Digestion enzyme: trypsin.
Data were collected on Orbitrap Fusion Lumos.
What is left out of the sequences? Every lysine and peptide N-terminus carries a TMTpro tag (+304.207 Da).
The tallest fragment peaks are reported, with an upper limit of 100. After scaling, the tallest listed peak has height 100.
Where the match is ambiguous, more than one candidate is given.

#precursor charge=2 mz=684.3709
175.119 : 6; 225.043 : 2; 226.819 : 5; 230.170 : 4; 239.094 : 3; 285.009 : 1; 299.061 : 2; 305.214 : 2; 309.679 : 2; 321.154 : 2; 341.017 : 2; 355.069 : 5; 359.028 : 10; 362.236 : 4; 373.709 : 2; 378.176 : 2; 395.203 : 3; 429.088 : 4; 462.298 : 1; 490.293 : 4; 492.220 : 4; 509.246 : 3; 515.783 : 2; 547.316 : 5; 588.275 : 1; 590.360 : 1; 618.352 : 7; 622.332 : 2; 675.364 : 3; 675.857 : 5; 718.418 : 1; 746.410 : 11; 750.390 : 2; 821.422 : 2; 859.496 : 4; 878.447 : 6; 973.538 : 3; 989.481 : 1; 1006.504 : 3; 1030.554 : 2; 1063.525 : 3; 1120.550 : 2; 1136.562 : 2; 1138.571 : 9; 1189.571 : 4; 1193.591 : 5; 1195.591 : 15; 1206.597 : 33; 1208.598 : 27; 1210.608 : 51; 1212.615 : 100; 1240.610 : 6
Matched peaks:
175.119 y_1 +R
395.203 y_3 +GY
509.246 y_4 +N
622.332 y_5 +L
750.390 y_6 +Q
821.422 y_7 +A
878.447 y_8 +G
1006.504 y_9 +Q
362.236 b_1 +G
490.293 b_2 +Q
547.316 b_3 +G
618.352 b_4 +A
746.410 b_5 +Q
859.496 b_6 +L
973.538 b_7 +N
1030.554 b_8 +G
321.154 y_2-NH3
378.176 y_3-NH3
492.220 y_4-NH3
989.481 y_9-NH3
462.298 a_2
590.360 a_4
718.418 a_5
675.364 precursor-H2O++
675.857 precursor-NH3++
305.214 tag ion
Putative peptide: GQGAQLNGYR 99%
Modified residues: only the fixed ones
Monoisotopic mass: 1366.7278 Da
Explained intensity: 23%
Bonds covered: 9 of 9
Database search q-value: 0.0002
Precursor neutral mass: 1366.727 Da
Order not shown by the fragments: none